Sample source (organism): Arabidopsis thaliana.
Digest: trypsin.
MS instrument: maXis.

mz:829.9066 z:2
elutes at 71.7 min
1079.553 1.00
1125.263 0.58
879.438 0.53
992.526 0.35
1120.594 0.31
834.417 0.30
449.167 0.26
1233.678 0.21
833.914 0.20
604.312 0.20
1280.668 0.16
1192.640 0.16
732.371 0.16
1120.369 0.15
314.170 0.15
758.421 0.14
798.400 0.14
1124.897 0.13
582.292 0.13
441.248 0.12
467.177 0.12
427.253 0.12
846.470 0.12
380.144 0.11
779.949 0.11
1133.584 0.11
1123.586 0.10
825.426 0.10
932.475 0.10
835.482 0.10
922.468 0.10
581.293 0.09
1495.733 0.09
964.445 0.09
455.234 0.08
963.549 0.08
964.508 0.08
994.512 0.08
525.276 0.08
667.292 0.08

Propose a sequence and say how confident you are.
YSESISLFQYFFK (0.99)

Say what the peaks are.
b(3)+ 380.144
y(3)+ 441.248
b(4)-H2O+ 449.167
b(4)+ 467.177
y(4)+ 604.312
b(6)+ 667.292
y(5)+ 732.371
y(6)+ 879.438
y(7)+ 992.526
y(8)+ 1079.553
y(9)+ 1192.640
y(12)+ 1495.733
Apparently also in the isolation window: IEALIQFILEQGASK (2+), giving b(3)+ 314.170, b(4)+ 427.253, y(10)+ 1120.594, y(11)+ 1233.678